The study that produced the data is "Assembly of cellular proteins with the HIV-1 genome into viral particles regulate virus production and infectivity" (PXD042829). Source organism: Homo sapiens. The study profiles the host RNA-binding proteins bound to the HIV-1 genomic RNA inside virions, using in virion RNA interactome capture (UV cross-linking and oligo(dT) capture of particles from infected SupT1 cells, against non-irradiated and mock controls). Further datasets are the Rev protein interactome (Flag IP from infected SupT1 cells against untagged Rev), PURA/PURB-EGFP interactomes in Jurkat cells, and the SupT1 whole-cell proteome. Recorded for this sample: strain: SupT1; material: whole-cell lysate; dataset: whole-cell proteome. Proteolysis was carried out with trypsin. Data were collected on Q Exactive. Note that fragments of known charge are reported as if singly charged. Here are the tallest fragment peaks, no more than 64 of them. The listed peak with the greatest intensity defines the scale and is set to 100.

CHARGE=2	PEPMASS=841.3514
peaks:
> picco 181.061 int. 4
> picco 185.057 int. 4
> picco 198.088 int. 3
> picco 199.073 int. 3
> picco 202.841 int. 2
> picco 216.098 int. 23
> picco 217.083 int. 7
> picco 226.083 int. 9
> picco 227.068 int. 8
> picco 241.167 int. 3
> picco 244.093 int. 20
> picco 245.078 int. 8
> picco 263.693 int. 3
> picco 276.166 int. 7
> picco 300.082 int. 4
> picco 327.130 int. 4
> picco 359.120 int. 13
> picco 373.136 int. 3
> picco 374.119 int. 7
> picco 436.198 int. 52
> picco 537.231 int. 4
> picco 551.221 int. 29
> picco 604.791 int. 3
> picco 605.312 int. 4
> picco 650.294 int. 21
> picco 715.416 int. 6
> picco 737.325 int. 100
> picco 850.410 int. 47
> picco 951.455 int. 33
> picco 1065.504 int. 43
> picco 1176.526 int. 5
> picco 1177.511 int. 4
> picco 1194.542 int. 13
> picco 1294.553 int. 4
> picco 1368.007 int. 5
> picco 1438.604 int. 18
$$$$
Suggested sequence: NEDEENTLSVDC(cam)TR (0.99)
Formula: C64H104N20O31S; Precursor mass error: -0.9 ppm; Matched intensity: 89%; Cleavages seen: 11 of 13; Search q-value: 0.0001; Precursor neutral mass: 1680.688 Da; Order taken from the database: N1-E2, T13-R14
Fragment matches:
216.098	a2+
217.083	internal ED-CO
226.083	b2-H2O+
227.068	b2-NH3+
244.093	b2+
245.078	internal ED
276.166	y2+
359.120	b3+
373.136	internal EEN
374.119	internal EDE
436.198	y3+
551.221	y4+
650.294	y5+
737.325	y6+
850.410	y7+
951.455	y8+
1065.504	y9+
1176.526	y10-H2O+
1177.511	y10-NH3+
1194.542	y10+
1438.604	y12+